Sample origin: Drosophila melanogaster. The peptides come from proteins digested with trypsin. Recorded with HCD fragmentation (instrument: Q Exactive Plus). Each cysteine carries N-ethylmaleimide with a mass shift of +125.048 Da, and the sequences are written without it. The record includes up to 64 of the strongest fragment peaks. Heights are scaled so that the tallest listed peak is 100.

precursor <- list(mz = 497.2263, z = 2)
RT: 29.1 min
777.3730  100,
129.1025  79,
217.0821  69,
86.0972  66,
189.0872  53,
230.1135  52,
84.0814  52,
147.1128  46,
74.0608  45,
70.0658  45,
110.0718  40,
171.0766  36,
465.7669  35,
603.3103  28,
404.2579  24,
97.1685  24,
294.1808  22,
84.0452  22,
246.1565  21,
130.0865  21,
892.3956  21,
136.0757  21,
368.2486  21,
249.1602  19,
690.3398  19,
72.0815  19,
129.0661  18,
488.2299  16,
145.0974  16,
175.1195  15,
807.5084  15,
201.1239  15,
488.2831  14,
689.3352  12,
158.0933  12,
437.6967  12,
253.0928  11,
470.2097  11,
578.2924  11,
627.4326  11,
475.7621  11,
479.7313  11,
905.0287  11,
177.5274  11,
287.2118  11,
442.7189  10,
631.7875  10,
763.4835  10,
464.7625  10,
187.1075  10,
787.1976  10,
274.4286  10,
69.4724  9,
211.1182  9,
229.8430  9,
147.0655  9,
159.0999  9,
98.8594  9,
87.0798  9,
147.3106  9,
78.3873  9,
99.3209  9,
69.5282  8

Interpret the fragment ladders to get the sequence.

The 2+ precursor ion, m/z 497.2263, has neutral mass 992.438 Da.

y series from the C-terminal end, starting value H2O + H+ (19.018):
y1 175.1195: +156.1017 = R
y2 246.1565: +71.0370 = A
y4 488.2831: +242.1266 = possibly E + L/I, or K + N (order not shown)
y5 603.3103: +115.0272 = D
y6 690.3398: +87.0295 = S
y7 777.3730: +87.0332 = S
y8 892.3956: +115.0226 = D
Whole peptide (MH+) minus the last y ion: 101.05 = T

That gives TDSSD<gap 242.1266>AR; these steps do not settle the rest.

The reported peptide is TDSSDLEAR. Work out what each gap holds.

242.1266: LE, 242.127 by calculation
The peptide's calculated mass is 992.441 Da.

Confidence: high
Explained peaks:
175.1195 → y1
246.1565 → y2
488.2831 → y4
603.3103 → y5
690.3398 → y6
777.3730 → y7
892.3956 → y8
217.0821 → b2
158.0933 → y1-NH3
437.6967 → y8-H2O²⁺
74.0608 → a1
189.0872 → a2
84.0452 → imm E-H2O
86.0972 → imm L/I